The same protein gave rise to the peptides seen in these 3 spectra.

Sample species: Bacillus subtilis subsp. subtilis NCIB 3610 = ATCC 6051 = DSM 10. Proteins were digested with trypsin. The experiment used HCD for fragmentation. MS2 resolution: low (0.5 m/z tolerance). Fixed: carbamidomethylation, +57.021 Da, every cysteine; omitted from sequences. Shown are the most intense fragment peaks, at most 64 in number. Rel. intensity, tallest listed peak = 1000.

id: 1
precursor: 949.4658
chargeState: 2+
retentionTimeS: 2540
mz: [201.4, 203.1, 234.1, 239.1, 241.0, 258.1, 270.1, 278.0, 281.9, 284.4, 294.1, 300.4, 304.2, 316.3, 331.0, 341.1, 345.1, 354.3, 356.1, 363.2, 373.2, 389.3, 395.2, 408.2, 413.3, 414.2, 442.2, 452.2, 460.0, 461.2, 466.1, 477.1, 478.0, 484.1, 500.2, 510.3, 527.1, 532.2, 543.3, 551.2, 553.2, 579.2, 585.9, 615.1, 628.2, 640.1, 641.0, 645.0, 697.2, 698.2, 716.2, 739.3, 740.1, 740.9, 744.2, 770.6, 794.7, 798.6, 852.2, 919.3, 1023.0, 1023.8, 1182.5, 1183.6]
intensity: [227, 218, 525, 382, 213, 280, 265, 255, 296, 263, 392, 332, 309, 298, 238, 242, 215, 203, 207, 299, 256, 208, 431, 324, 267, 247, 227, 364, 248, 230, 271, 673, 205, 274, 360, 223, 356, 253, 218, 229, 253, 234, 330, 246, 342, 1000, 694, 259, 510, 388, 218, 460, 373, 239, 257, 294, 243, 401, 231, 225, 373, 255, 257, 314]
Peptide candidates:
- SDTPTITCGIIVYNESK 0.99
Ions assigned: y2+ (234.1); y3+ (363.2); y4+ (477.1); y5+ (640.1); y6+ (739.3); y7+ (852.2); y10+ (1182.5); b2+ (203.1); b3+ (304.2); b6+ (615.1); b7+ (716.2); b5-H2O+ (484.1); a4+ (373.2); y4+ M+1 (478.0)

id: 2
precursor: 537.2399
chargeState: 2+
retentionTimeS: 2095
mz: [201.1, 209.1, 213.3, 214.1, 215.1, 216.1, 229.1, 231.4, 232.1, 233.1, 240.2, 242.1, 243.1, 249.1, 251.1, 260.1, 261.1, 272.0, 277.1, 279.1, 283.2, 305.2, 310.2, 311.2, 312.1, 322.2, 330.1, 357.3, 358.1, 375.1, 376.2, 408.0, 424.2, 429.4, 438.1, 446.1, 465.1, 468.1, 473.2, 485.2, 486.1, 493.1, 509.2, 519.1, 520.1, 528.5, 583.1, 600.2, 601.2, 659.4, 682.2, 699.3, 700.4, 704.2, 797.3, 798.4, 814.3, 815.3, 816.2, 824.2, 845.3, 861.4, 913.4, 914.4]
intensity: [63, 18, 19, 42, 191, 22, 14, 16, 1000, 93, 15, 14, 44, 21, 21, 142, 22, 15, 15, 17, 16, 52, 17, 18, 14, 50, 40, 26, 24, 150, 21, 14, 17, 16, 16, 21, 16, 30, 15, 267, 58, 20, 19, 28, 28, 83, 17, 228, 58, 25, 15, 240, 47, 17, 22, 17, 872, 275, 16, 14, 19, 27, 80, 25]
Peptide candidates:
- CVDVDYFR 0.99
Ions assigned: y2+ (322.2); y3+ (485.2); y4+ (600.2); y5+ (699.3); y6+ (814.3); y7+ (913.4); b2+ (260.1); b3+ (375.1); y2-NH3+ (305.2); y3-NH3+ (468.1); y6-NH3+ (797.3); b2-NH3+ (243.1); a2+ (232.1); prec-H2O++ (528.5); b3+ M+1 (376.2); y3+ M+1 (486.1); y4+ M+1 (601.2); y5+ M+1 (700.4); y6+ M+1 (815.3); y7+ M+1 (914.4)

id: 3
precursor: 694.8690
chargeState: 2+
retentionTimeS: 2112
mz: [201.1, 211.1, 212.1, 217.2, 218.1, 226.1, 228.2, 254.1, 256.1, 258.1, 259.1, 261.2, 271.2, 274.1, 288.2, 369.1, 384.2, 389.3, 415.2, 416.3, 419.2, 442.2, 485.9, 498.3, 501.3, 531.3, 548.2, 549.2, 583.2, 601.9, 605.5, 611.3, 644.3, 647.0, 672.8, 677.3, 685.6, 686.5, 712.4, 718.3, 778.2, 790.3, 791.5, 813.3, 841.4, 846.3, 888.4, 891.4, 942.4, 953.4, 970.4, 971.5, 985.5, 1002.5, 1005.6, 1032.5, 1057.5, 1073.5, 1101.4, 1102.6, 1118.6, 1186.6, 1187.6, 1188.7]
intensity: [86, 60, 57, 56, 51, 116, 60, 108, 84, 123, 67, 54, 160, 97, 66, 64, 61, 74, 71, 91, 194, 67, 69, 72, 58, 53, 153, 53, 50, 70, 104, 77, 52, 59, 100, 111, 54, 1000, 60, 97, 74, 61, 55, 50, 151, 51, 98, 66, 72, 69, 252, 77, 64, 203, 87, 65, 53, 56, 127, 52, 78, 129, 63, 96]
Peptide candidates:
- RNINLTEEMLR 0.99
Ions assigned: y2+ (288.2); y3+ (419.2); y4+ (548.2); y5+ (677.3); y7+ (891.4); y8+ (1005.6); y9+ (1118.6); b2+ (271.2); b3+ (384.2); b4+ (498.3); b5+ (611.3); b6+ (712.4); b7+ (841.4); b8+ (970.4); b9+ (1101.4); y4-NH3+ (531.3); b2-NH3+ (254.1); b8-NH3+ (953.4); a9+ (1073.5); a10+ (1186.6); y4+ M+1 (549.2); b8+ M+1 (971.5)

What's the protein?
SPbeta prophage-derived glycosyltransferase SunS (sunS, O31986).

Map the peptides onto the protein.
SDTPTITCGIIVYNESK (51-67), RNINLTEEMLR (235-245), CVDVDYFR (324-331).

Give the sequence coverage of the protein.
The peptides cover 36 of the 422 residues, i.e. 9%.